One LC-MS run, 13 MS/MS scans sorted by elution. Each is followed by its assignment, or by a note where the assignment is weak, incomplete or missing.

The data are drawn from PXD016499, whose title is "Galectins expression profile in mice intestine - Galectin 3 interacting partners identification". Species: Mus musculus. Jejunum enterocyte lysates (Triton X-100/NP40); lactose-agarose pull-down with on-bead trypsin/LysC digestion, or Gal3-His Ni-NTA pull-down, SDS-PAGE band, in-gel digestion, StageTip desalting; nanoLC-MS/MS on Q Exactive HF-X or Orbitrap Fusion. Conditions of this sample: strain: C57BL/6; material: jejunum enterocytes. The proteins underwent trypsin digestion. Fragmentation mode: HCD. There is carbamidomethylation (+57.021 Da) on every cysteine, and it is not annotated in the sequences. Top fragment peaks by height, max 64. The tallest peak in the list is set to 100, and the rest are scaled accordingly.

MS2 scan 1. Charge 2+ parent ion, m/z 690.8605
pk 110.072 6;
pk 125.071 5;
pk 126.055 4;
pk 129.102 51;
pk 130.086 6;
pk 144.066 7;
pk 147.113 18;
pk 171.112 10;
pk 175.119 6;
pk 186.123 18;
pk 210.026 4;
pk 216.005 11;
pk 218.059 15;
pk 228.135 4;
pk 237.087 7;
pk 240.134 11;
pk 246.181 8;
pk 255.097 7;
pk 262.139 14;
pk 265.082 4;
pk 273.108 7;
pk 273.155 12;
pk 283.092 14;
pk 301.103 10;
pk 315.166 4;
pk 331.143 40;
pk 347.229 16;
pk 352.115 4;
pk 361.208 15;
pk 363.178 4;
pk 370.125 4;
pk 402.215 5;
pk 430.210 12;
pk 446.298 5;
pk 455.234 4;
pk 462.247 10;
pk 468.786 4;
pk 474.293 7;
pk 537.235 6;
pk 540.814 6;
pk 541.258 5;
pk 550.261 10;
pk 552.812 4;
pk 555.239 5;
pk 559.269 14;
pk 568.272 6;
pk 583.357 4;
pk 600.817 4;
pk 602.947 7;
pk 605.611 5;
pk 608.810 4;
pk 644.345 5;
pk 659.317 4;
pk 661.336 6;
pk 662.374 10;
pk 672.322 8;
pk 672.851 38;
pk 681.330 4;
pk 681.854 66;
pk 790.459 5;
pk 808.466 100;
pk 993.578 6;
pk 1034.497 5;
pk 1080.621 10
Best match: (+42.01)-EESGKPGAHVTVK
Est. probability: 55%
Other contenders: anything else (prob. 45%)
Measured neutral mass: 1379.706 Da
Annotation:
808.466 y8
681.854 precursor-H2O²⁺
129.102 y1-H2O
186.123 int(GK)
147.113 y1
347.229 y3
283.092 b2-H2O
559.269 b11-H2O²⁺
273.155 int(SGK)
301.103 b2
1080.621 y11
462.247 int(PGAHV)
246.181 y2
273.108 a2
144.066 a1
130.086 y1-NH3
540.814 y11²⁺
110.072 Imm-H
568.272 b11²⁺
993.578 y10
790.459 y8-H2O
1034.497 b10
555.239 b5-H2O
446.298 y4
370.125 b3-H2O
468.786 y9²⁺
363.178 int(PGAH)
583.357 y5

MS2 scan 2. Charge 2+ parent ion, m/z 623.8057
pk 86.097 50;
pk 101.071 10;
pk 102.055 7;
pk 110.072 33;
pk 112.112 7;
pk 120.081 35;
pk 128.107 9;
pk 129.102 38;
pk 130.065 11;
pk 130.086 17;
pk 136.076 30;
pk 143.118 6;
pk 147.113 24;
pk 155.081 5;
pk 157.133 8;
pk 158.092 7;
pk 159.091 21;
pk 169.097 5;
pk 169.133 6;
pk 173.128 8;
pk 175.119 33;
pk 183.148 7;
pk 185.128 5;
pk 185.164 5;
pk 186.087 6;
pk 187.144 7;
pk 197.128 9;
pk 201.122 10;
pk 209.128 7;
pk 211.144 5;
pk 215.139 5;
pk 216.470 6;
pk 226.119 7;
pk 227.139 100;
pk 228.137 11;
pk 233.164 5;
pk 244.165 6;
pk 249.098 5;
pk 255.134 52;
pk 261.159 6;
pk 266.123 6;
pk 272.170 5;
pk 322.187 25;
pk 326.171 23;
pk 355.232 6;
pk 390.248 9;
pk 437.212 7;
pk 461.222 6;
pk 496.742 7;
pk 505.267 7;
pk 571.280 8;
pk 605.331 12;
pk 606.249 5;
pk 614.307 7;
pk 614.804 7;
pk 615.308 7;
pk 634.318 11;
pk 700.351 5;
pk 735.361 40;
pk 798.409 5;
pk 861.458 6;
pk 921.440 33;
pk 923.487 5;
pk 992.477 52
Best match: (+26.02)-DIAWTEDSKR
Est. probability: 75%
Other contenders: anything else (prob. 25%)
Measured neutral mass: 1245.597 Da
Annotation:
227.139 a2
992.477 y8
255.134 b2
86.097 Imm-L/I
735.361 y6
175.119 y1
921.440 y7
326.171 b3
159.091 Imm-W
634.318 y5
390.248 y3
157.133 int(IA-CO)
615.308 precursor-H2O²⁺+i
505.267 y4
614.804 precursor-H2O²⁺
102.055 Imm-E
496.742 y8²⁺
158.092 y1-NH3
461.222 y7²⁺
185.128 int(IA)

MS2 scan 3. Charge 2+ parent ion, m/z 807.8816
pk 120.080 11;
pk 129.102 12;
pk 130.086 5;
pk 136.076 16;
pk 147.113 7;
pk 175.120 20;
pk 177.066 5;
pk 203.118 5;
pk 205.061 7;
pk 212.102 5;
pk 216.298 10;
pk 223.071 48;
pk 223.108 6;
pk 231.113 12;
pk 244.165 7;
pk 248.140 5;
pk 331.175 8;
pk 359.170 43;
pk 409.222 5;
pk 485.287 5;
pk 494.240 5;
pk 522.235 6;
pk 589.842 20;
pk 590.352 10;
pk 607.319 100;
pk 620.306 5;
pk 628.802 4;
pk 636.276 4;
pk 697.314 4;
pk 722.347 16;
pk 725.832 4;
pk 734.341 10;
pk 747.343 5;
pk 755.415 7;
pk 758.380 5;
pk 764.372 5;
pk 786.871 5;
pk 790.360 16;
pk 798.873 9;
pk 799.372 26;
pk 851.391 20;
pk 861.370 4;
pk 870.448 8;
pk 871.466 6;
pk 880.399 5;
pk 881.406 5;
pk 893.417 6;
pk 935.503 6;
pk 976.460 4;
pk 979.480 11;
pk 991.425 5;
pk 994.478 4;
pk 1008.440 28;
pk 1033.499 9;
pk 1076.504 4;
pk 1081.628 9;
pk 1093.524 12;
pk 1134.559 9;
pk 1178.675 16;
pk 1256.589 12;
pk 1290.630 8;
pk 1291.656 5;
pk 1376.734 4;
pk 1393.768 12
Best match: (+26.02)-FGQYNKEDPTSFR
Est. probability: 75%
Other contenders: anything else (prob. 25%)
Measured neutral mass: 1613.749 Da
Annotation:
607.319 y5
359.170 b3
1008.440 b8
799.372 precursor-NH3²⁺
175.120 y1
851.391 y7
136.076 Imm-Y
722.347 y6
1093.524 y9
1256.589 y10
231.113 b2
979.480 y8
120.080 Imm-F
798.873 precursor-H2O²⁺
331.175 a3
893.417 b7
522.235 b4
494.240 a4
203.118 a2
764.372 b6
747.343 b6-NH3
991.425 b8-NH3
409.222 y3
636.276 b5
628.802 y10²⁺
1076.504 y9-NH3

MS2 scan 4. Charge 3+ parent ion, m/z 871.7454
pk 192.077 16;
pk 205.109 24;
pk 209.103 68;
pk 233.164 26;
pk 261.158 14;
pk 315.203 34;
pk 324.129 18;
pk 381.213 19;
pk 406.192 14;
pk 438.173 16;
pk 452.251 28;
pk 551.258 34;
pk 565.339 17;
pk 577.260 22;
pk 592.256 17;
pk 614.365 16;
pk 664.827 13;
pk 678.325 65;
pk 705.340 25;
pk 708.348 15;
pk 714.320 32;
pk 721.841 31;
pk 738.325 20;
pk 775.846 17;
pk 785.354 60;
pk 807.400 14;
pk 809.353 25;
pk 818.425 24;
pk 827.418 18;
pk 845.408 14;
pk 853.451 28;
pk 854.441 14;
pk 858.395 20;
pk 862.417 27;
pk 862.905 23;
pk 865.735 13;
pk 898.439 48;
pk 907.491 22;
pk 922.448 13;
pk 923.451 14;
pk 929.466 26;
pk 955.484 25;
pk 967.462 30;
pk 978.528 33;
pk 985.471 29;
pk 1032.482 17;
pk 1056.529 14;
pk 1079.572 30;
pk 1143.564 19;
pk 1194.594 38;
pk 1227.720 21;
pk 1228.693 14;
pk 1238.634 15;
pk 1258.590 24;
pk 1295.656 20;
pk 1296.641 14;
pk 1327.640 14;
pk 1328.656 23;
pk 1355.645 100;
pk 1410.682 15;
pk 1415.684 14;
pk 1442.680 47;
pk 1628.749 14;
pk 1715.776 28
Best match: AHDGGIYAISWSPDSTHLLS(+27.99)ASGDK
Est. probability: 85%
Other contenders: anything else (prob. 15%)
Mass error: +0.0 ppm
Cleavages seen: 18 of 24
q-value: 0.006
Measured neutral mass: 2612.214 Da
Annotation:
1355.645 b13
209.103 b2
678.325 b13²⁺
785.354 b8
898.439 b9
1442.680 y14
551.258 b6
714.320 b7
721.841 y14²⁺
967.462 b10-H2O
985.471 b10
1715.776 y16
705.340 y7
955.484 y9
818.425 y8
1258.590 b12
858.395 y16²⁺
1143.564 y11
324.129 b3
592.256 y6
438.173 b5
1327.640 a13
406.192 y4
1056.529 y10
1628.749 y15
865.735 precursor-H2O³⁺

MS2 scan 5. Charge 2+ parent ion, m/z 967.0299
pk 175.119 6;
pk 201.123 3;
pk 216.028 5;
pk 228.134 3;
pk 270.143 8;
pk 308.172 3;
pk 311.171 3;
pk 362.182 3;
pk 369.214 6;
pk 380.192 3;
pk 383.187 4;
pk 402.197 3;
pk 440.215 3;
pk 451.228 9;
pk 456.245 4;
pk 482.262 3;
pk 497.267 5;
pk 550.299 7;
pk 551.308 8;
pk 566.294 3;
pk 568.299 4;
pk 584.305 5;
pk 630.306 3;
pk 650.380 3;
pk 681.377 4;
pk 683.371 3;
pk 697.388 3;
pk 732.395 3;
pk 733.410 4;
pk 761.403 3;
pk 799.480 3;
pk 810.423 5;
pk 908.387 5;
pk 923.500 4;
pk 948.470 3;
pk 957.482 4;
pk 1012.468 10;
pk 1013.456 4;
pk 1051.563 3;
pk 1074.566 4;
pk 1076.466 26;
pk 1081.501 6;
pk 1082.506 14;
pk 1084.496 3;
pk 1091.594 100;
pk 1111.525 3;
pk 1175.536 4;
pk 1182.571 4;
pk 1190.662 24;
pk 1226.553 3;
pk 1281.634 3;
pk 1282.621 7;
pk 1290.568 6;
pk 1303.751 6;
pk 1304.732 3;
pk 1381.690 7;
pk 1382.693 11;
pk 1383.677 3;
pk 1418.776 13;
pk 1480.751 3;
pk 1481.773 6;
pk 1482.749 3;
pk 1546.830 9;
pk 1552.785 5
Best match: ISSVQS(+27.99)IVPALEIANAHR
Est. probability: 90%
Mass error: +1.2 ppm
Cleavages seen: 12 of 17
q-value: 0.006
Measured neutral mass: 1932.045 Da
Annotation:
1091.594 y10
1190.662 y11
1418.776 y13
1546.830 y14
270.143 b3-H2O
1303.751 y12
369.214 b4-H2O
175.119 y1
497.267 y4
810.423 y7
456.245 int(VQS(+27.99)I)
923.500 y8
1074.566 y10-NH3
568.299 y5
681.377 y6
402.197 int(SSVQ)
228.134 int(VQ)
630.306 b6
201.123 b2

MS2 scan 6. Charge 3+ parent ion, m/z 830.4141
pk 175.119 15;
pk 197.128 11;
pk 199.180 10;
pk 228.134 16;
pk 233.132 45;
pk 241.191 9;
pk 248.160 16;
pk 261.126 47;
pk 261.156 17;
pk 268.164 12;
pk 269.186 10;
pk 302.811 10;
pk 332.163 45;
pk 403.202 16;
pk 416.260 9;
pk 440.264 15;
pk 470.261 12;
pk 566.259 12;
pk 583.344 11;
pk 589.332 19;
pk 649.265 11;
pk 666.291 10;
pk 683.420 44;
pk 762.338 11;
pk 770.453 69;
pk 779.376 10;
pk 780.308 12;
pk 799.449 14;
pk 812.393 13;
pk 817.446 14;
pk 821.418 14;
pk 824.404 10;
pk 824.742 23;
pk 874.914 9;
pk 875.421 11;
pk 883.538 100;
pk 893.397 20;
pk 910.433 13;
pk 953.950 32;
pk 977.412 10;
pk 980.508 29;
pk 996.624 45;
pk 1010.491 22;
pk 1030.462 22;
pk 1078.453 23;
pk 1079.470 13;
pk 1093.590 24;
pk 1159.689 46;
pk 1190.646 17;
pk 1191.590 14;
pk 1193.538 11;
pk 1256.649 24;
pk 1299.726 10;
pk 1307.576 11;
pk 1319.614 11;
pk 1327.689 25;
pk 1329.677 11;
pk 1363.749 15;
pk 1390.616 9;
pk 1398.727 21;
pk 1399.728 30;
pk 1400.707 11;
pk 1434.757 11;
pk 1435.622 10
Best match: (+42.01)-KDALLSALSIQNYHLECNETK
Est. probability: 65%
Other contenders: K(+42.01)DALLSALSIQNYHLECNETK (prob. 10%); anything else (prob. 25%)
Measured neutral mass: 2488.220 Da
Annotation, taking the likeliest candidate:
953.950 y16²⁺
824.742 precursor-NH3³⁺
1030.462 y8
1010.491 y17²⁺
893.397 y7
248.160 y2
910.433 y15²⁺
470.261 b4
875.421 y14²⁺+i
1307.576 y10
583.344 b5
824.404 precursor-H2O³⁺
1435.622 y11
874.914 y14²⁺

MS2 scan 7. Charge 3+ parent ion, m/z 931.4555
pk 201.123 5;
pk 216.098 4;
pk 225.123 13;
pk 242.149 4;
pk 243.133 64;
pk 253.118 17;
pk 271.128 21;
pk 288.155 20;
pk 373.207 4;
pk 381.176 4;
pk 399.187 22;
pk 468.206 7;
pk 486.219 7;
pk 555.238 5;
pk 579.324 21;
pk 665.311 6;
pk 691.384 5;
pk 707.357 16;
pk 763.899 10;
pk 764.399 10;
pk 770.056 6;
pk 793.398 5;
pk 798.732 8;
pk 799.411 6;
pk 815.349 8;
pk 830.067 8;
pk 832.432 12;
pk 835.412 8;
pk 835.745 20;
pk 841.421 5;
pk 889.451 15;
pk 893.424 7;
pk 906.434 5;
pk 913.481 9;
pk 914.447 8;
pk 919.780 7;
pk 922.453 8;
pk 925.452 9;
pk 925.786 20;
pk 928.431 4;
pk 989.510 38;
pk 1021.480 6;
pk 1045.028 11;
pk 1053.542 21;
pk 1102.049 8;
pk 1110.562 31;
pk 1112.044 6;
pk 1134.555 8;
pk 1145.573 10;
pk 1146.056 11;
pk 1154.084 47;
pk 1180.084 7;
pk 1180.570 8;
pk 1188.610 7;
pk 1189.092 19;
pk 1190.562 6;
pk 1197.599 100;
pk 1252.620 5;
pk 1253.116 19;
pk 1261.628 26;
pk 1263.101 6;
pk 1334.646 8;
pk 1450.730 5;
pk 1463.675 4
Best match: (+42.01)-DLQSSNQLSNHISSLFREDQIYR
Est. probability: 85%
Other contenders: anything else (prob. 15%)
Mass error: -2.8 ppm
Cleavages seen: 12 of 22
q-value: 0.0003
Measured neutral mass: 2791.345 Da
Annotation:
1197.599 y20²⁺
243.133 a2
1154.084 y19²⁺
989.510 y16²⁺
1110.562 y18²⁺
1261.628 y21²⁺
399.187 b3
271.128 b2
579.324 y4
1053.542 y17²⁺
925.786 precursor-NH3³⁺
288.155 int(ISS)
1253.116 y21-NH3²⁺
1189.092 y20-NH3²⁺
253.118 b2-H2O
707.357 y11²⁺
889.451 y14²⁺
832.432 y13²⁺
1045.028 y17-NH3²⁺
1145.573 y19-NH3²⁺
764.399 y12²⁺+i
763.899 y12²⁺
925.452 precursor-H2O³⁺
798.732 y20³⁺
815.349 b7
1102.049 y18-NH3²⁺
486.219 b4
468.206 b4-H2O
841.421 y21³⁺
201.123 int(LS)
1252.620 y21-H2O²⁺
555.238 b5-H2O
242.149 int(LQ)
381.176 b3-H2O
928.431 b8
216.098 int(QS)

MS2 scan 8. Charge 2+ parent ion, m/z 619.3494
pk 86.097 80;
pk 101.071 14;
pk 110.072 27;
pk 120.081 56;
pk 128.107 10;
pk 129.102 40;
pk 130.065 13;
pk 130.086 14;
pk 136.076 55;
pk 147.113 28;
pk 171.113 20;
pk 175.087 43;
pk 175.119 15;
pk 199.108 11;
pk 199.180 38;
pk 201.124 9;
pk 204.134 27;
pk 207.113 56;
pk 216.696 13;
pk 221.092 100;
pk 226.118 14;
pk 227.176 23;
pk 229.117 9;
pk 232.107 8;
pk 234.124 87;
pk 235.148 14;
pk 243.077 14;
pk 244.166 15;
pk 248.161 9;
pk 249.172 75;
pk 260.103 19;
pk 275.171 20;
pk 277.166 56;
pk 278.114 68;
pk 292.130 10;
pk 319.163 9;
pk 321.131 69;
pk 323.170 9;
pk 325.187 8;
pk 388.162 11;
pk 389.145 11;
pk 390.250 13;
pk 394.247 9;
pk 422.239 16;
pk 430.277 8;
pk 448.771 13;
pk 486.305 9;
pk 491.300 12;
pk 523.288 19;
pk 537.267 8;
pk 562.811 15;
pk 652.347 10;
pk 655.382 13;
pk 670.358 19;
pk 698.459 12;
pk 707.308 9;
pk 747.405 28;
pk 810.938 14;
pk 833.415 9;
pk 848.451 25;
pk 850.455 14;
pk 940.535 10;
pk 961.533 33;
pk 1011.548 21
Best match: (+26.02)-IHLTPDFLAGK
Est. probability: 60%
Other contenders: anything else (prob. 40%)
Measured neutral mass: 1236.684 Da
Annotation:
86.097 Imm-L/I
249.172 a2
277.166 b2
120.081 Imm-F
129.102 y1-H2O
961.533 y9
747.405 y7
147.113 y1
110.072 Imm-H
204.134 y2
848.451 y8
275.171 y3
130.086 y1-NH3
390.250 b3
491.300 b4

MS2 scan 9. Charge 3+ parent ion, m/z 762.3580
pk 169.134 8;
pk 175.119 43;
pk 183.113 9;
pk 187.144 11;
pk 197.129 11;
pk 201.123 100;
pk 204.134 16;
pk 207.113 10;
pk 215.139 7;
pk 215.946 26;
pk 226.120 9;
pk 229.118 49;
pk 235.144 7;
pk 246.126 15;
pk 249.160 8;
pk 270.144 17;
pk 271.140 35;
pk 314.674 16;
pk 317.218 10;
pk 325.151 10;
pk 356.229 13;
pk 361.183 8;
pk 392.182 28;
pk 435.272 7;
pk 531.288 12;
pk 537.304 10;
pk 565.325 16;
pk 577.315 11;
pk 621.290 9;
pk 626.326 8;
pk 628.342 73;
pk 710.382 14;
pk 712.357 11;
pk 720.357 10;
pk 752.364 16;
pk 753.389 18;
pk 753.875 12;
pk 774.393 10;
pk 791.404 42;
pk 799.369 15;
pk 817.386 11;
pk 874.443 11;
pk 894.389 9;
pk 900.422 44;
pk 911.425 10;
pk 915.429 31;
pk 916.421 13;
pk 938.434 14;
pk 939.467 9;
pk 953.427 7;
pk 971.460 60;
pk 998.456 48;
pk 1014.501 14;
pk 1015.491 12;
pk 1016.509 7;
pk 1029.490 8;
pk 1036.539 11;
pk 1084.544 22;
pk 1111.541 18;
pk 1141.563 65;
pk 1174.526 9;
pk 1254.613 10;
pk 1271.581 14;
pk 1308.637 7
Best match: FFKDVDYVCISDNYW(+15.99)LGK
Est. probability: 35%
Other contenders: anything else (prob. 65%)
Measured neutral mass: 2284.052 Da
Annotation:
998.456 y8
915.429 b7
1111.541 y9
752.364 b6
204.134 y2
1271.581 y10
1014.501 b8
317.218 y3
911.425 y7
894.389 y7-NH3
1174.526 b9

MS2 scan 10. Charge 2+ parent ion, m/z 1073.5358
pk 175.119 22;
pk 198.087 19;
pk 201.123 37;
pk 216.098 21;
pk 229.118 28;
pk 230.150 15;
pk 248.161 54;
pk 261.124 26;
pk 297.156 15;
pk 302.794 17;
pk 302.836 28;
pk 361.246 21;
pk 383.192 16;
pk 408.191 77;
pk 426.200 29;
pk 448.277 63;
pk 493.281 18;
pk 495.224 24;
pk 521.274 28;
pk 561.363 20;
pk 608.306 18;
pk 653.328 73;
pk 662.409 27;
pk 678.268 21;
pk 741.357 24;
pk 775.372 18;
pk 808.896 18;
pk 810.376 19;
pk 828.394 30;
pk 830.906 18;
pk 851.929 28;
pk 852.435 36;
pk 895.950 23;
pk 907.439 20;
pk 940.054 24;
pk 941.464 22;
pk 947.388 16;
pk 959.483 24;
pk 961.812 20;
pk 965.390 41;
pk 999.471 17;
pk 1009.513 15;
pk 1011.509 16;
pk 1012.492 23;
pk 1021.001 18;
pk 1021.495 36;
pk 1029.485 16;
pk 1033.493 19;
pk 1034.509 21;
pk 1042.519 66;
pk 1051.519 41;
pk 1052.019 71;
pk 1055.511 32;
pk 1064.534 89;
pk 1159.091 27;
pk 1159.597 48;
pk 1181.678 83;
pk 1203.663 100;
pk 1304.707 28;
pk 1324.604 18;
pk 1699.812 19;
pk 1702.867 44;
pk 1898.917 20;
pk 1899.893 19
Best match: EVSQPDWTPPPEVTLSLTK with a sodium ion in place of a proton (+21.982 Da) (unlocalised)
Est. probability: 90%
Measured neutral mass: 2145.057 Da
Annotation:
1203.663 y11
1064.534 precursor-H2O²⁺
448.277 y4
248.161 y2
1702.867 y15
201.123 a2
426.200 b4-H2O
1304.707 y12
229.118 b2
662.409 y6
959.483 y17²⁺
361.246 y3
1898.917 b17
561.363 y5
230.150 y2-H2O

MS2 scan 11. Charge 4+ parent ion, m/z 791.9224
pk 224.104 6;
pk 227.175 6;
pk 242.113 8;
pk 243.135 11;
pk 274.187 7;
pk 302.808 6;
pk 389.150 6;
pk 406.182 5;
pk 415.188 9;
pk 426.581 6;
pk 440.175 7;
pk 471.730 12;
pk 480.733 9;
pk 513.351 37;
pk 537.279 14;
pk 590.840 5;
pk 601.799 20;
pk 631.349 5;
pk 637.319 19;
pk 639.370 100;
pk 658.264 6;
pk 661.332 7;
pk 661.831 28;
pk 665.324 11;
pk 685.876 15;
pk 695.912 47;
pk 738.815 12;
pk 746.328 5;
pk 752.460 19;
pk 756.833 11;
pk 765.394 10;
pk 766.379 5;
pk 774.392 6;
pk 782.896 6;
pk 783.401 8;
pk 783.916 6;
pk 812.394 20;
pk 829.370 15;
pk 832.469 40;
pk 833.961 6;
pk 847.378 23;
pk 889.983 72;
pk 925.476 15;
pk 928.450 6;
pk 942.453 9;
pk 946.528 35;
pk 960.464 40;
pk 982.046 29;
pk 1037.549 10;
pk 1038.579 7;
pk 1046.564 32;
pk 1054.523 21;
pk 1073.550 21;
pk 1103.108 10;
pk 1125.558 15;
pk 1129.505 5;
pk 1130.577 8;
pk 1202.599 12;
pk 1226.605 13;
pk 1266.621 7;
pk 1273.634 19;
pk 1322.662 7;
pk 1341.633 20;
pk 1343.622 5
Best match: unassigned
Measured neutral mass: 3163.660 Da

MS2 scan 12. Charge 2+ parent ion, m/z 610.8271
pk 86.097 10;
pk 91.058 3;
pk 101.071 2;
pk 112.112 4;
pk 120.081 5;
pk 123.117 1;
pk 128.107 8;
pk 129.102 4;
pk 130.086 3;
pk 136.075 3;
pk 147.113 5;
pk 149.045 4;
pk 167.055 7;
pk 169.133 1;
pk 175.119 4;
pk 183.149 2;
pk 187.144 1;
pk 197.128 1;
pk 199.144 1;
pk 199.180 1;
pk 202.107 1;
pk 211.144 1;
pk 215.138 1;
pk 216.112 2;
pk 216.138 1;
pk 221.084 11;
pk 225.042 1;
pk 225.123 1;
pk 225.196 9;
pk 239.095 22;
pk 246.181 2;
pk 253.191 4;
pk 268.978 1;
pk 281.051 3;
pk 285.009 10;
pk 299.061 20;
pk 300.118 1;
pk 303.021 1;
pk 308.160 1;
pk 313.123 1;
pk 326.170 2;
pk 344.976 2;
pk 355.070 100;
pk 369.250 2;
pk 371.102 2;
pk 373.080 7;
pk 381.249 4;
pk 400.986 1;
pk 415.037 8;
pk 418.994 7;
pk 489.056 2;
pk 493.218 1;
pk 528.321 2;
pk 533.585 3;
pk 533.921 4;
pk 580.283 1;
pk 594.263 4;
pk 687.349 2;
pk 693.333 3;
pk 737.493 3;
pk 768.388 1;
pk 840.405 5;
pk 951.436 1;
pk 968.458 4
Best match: (+26.02)-LLQFVTGTCR
Est. probability: 75%
Other contenders: anything else (prob. 25%)
Measured neutral mass: 1219.640 Da
Annotation:
86.097 Imm-L/I
225.196 a2
120.081 Imm-F
840.405 y7
968.458 y8
175.119 y1
381.249 b3
594.263 y5
253.191 b2
112.112 a1
693.333 y6
101.071 Imm-Q
528.321 b4
493.218 y4
951.436 y8-NH3

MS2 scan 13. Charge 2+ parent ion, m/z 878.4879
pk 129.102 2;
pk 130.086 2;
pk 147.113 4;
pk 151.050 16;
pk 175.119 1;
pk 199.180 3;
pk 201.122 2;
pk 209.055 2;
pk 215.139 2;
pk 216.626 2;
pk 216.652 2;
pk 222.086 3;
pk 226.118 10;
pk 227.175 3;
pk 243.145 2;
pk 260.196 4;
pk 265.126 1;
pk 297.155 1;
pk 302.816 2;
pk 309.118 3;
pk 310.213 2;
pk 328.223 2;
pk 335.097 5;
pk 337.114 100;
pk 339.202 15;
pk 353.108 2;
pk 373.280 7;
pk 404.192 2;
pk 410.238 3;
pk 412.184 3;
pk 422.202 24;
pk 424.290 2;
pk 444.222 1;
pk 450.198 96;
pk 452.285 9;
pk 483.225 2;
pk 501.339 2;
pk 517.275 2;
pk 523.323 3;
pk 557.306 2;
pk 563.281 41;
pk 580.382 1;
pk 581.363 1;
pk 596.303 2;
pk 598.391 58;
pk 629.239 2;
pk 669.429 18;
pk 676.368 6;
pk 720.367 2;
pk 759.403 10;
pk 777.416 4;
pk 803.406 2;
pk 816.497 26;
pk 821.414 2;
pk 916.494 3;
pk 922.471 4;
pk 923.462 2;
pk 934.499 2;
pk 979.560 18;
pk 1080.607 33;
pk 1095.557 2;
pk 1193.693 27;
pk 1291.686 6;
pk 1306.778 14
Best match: unidentified
Measured neutral mass: 1754.961 Da